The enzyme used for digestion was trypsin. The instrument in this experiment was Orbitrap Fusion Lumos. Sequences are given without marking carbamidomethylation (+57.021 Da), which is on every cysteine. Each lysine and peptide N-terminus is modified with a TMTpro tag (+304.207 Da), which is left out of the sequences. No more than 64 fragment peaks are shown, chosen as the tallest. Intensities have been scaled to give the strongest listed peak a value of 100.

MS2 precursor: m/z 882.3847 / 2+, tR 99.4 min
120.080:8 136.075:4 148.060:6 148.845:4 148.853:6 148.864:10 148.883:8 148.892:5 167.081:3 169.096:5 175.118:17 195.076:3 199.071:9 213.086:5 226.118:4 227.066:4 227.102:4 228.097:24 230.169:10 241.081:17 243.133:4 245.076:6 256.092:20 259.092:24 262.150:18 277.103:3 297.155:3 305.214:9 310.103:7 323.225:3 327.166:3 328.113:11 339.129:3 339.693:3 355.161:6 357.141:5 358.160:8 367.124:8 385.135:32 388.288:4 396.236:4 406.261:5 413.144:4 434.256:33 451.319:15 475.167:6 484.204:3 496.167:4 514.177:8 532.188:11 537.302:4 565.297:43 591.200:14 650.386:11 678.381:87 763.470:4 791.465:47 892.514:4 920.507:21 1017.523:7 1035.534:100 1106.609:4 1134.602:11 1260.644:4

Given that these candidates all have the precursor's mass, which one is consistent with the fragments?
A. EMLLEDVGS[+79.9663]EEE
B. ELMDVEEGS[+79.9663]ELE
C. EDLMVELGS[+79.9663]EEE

Answer: A (EMLLEDVGS[+79.9663]EEE). Matched b and y ions: 9 for A, 3 for B and 4 for C.

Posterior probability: 0.99
Explained peaks: 148.06 [y1] | 227.07 [ED-H2O internal] | 243.13 [LE internal] | 245.08 [ED internal] | 259.09 [y2-H2O] | 277.10 [y2] | 305.21 [whole tag] | 358.16 [LED internal] | 406.26 [a1] | 434.26 [b1] | 475.17 [y4-H3PO4] | 532.19 [y5-H3PO4] | 537.30 [a2] | 565.30 [b2] | 650.39 [a3] | 678.38 [b3] | 763.47 [a4] | 791.47 [b4] | 892.51 [a5] | 920.51 [b5] | 1017.52 [b6-H2O] | 1035.53 [b6] | 1106.61 [a7] | 1134.60 [b7] | 1260.64 [b9-H3PO4]